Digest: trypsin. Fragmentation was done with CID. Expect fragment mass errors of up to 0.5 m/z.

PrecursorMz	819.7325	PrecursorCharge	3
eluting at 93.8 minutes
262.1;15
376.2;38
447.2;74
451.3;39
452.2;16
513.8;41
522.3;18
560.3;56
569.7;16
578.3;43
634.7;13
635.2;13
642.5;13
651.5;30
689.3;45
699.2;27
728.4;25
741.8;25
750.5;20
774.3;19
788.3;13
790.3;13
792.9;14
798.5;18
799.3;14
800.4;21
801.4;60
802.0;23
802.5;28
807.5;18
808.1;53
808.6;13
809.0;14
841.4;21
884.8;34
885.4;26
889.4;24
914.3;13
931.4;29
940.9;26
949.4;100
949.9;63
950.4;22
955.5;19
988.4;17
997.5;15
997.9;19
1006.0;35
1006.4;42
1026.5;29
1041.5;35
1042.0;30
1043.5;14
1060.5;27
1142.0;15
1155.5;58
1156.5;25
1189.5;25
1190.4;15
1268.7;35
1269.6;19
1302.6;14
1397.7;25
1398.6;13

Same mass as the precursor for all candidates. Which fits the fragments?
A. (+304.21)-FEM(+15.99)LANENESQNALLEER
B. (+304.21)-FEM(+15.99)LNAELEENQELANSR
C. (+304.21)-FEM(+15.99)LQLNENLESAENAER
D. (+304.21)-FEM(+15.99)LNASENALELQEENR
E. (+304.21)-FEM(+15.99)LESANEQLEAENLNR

Option B, (+304.21)-FEM(+15.99)LNAELEENQELANSR.

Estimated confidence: high, 99%
Fragment matches:
m/z 949.4: b13++
m/z 447.2: y4+
m/z 1155.5: b7+
m/z 560.3: y5+
m/z 689.3: y6+
m/z 578.3: b7++
m/z 1006.4: b14++
m/z 513.8: b6++
m/z 376.2: y3+
m/z 1268.7: b8+
m/z 1041.5: b15++
m/z 884.8: b12++
m/z 931.4: y8+
m/z 1026.5: b6+
m/z 699.2: b9++
m/z 1060.5: y9+
m/z 1397.7: b9+
m/z 728.4: b3+
m/z 1189.5: y10+
m/z 1156.5: b7+ isotope
m/z 841.4: b4+
m/z 1269.6: b8+ isotope
m/z 955.5: b5+
m/z 1142.0: b17++
m/z 1190.4: y10+ isotope
m/z 262.1: y2+
m/z 1043.5: y9-NH3+
m/z 1302.6: y11+
m/z 1398.6: b9+ isotope